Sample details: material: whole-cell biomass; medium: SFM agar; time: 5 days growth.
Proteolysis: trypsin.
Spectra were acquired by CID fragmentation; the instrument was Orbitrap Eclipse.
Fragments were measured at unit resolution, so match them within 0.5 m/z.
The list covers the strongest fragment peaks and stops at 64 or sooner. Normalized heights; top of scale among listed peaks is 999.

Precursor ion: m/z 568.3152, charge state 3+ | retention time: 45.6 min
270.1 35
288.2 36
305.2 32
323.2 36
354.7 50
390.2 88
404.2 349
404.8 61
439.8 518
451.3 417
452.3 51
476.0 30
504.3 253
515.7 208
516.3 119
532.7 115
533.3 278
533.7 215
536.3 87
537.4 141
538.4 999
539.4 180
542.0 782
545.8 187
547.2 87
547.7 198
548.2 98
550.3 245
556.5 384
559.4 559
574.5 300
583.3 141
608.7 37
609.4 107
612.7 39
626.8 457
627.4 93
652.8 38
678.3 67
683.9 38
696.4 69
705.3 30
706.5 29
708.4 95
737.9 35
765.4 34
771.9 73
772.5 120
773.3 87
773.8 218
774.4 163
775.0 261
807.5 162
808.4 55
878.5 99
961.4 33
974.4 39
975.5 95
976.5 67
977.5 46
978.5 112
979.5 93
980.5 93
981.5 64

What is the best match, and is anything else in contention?
(tmtpro)-AGM(ox)QVAESASK(tmtpro), 99%

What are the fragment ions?
538.4 [y2], 439.8 [b6^2], 626.8 [b10^2], 451.3 [y1], 404.2 [b5^2], 574.5 [b9-18^2], 504.3 [b7^2], 547.7 [b8^2], 539.4 [y2+i], 807.5 [b5], 583.3 [b9^2], 609.4 [y3], 878.5 [b6], 708.4 [b4], 696.4 [y4], 808.4 [b5+i], 452.3 [y1+i], 305.2 [y3^2]

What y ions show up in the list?
y1, y2, y3 and y4.